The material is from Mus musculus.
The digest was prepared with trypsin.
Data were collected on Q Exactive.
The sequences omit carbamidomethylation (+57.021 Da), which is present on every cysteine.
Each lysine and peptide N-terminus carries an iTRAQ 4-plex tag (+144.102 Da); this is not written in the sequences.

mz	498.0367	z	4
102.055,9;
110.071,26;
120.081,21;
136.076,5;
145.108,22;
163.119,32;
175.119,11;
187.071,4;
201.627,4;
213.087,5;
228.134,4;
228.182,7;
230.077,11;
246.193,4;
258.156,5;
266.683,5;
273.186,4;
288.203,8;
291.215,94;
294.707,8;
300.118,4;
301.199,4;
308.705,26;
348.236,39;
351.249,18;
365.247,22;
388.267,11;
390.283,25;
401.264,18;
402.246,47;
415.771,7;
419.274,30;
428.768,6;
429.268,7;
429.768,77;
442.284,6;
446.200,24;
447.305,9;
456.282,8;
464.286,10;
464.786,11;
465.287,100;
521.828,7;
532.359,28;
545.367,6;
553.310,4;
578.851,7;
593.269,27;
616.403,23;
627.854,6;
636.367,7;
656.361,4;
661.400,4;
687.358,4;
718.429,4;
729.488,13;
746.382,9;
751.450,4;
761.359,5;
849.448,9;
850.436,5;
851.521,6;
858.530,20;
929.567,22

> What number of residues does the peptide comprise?
The peptide has 15 residues.

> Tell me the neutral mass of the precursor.
Applying (m/z − 1.00728) × 4 yields 1988.118 Da.

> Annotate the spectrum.
291.22 y1 +K
419.27 y2 +Q
532.36 y3 +L
266.68 y3^2
661.40 y4 +E
718.43 y5 +G
545.37 b3 +KGA
273.19 b3^2
616.40 b4 +A
308.71 b4^2
729.49 b5 +I
365.25 b5^2
858.53 b6 +E
429.77 b6^2
929.57 b7 +A
465.29 b7^2
521.83 b8^2 +L
578.85 b9^2 +N
636.37 b10^2 +D
401.26 y2-H2O
402.25 y2-NH3
201.63 y2-NH3^2
456.28 b7-H2O^2
627.85 b10-NH3^2
656.36 b11-NH3^2
187.07 int. GE
228.13 int. LN
230.08 int. ND
102.06 imm. E
145.11 tag ion

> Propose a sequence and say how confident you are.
{"KGAAIEALNDGELQK": "99%"}